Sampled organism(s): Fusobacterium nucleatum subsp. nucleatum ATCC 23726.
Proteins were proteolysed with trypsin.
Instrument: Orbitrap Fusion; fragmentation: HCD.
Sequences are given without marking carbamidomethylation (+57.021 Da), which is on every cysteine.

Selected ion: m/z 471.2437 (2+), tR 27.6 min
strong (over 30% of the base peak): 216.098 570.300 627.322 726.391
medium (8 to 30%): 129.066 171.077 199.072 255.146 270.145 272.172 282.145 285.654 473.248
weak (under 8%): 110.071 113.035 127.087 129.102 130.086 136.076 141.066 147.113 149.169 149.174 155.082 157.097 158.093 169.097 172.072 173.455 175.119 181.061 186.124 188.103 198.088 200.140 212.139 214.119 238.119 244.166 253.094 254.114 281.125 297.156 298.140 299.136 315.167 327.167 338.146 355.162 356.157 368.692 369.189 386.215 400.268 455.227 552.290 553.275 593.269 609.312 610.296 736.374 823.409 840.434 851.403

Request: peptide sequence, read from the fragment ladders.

Precursor record: m/z 471.2437 | charge 2+ | neutral mass 940.473 Da.

y ions in order from the C-terminus, measured from water plus a proton (19.018):
y1 175.119: +156.101 = R
y2 272.172: +97.053 = P
y3 386.215: +114.043 = N
y4 473.248: +87.033 = S
y5 570.300: +97.052 = P
y6 627.322: +57.022 = G
y7 726.391: +99.069 = V
y8 840.434: +114.043 = N
From the last y ion up to MH+: 101.05 = T

b series, N-terminal residue first, counted from a proton (1.007):
b2 216.098: +215.091 = a mass that would fit N + T, or Q + S
b3 315.167: +99.069 = V

The peptide comes out as TNVGPSNPR, calculated mass 940.473 Da.

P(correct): 99%
Fragment ions:
* 175.119 = y(1)
* 272.172 = y(2)
* 386.215 = y(3)
* 473.248 = y(4)
* 570.300 = y(5)
* 285.654 = y(5)++
* 627.322 = y(6)
* 726.391 = y(7)
* 840.434 = y(8)
* 216.098 = b(2)
* 315.167 = b(3)
* 158.093 = y(1)-NH3
* 255.146 = y(2)-NH3
* 369.189 = y(3)-NH3
* 552.290 = y(5)-H2O
* 553.275 = y(5)-NH3
* 609.312 = y(6)-H2O
* 610.296 = y(6)-NH3
* 823.409 = y(8)-NH3
* 198.088 = b(2)-H2O
* 199.072 = b(2)-NH3
* 297.156 = b(3)-H2O
* 298.140 = b(3)-NH3
* 355.162 = b(4)-NH3
* 188.103 = a(2)
* 127.087 = internal GP-CO
* 129.102 = internal VG-CO
* 155.082 = internal GP
* 157.097 = internal VG
* 186.124 = internal NV-CO
* 214.119 = internal NV
* 281.125 = internal PSN-H2O
* 299.136 = internal PSN
* 356.157 = internal GPSN